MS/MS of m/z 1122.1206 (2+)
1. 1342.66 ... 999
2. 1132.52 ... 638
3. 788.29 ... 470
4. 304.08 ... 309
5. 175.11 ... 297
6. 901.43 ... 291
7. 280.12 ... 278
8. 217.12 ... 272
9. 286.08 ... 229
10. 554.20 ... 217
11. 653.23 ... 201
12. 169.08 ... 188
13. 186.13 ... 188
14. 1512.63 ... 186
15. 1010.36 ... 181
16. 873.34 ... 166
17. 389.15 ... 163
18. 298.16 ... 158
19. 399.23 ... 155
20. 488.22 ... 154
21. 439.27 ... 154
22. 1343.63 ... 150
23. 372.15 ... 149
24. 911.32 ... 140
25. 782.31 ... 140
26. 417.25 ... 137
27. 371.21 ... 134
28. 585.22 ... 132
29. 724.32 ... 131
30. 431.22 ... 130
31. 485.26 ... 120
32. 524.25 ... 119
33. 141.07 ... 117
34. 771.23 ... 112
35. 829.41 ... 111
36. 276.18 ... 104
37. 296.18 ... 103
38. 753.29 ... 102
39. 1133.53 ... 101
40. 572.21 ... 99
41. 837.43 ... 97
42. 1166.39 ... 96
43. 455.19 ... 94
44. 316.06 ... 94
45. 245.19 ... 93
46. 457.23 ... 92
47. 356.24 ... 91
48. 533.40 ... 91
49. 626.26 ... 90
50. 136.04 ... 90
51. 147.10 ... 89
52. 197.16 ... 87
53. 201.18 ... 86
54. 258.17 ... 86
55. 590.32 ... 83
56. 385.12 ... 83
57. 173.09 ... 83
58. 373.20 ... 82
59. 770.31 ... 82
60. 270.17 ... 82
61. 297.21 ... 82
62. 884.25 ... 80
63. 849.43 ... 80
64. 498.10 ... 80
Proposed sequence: TDSIEK[Carbamidomethyl]GLPIPVVITVYADR
Conf.: 85%
Alternatives: other (15%)
Mods: carbamidomethylation on K6
Theoretical neutral mass: 2242.2209 Da
Bond coverage: 12 of 19
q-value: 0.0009
Order not fixed by the main ion series: T1-D2, P9-I10, P11-V13, T15-V16, Y17-D19
Peak assignments: y1 +R = 175.11, y4 +YAD = 524.25, y6 +TV = 724.32, y7 +I = 837.43, y10 +PVV = 1132.52, y12 +PI = 1342.66, y14 +GL = 1512.63, y15^2+ +K[Carbamidomethyl] = 849.43, b2 +TD = 217.12, b3 +S = 304.08, b4 +I = 417.25, b7 +EK[Carbamidomethyl]G = 788.29, b8 +L = 901.43, b3-H2O = 286.08, b4-H2O = 399.23, b7-H2O = 770.31, b7-NH3 = 771.23, b8-NH3 = 884.25, a3 = 276.18, a4 = 389.15, a8 = 873.34, Y immonium = 136.04, y10 M+1 = 1133.53, y12 M+1 = 1343.63

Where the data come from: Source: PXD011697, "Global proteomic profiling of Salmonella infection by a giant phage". Material from Salmonella phage SPN3US was analysed. Digestion enzyme: trypsin. Instrument for these spectra: Orbitrap Fusion Lumos. Fragment m/z values are accurate only to about 0.5.